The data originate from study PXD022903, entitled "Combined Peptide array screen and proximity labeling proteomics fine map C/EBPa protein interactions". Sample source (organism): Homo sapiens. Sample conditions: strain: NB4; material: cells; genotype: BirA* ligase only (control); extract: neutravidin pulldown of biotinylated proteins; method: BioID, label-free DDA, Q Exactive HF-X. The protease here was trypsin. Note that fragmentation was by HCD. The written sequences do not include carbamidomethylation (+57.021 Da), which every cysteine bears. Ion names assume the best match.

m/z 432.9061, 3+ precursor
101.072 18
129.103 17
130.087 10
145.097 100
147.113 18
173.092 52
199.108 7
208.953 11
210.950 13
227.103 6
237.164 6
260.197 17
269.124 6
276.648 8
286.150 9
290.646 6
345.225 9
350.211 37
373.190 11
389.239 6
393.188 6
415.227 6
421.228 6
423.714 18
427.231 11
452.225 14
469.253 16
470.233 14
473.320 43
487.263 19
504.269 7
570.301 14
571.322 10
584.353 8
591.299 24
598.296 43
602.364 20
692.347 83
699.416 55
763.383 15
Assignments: y1 147.113, y4 473.320, y4^2 237.164, y5 602.364, y6 699.416, y6^2 350.211, b2 286.150, b4 470.233, b5 598.296, y1-H2O 129.103, y1-NH3 130.087, y5-H2O 584.353, b2-NH3 269.124, b4-H2O 452.225, b5-H2O^2 290.646, a5 570.301, parent-NH3^3 427.231, RPSQ internal 469.253, imm(Q) 101.072
Match: ERPSQPEGLRK 99%
Modified residues: none
Formula: C54H93N19O18
Monoisotopic mass: 1295.6946 Da
Error: +1.4 ppm
Explained intensity: 46%
Bond coverage: 6 of 10
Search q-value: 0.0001
Source protein: Eukaryotic translation initiation factor 4 gamma 1 (EIF4G1, Q04637)
Location: 1196-1206
Organism: Homo sapiens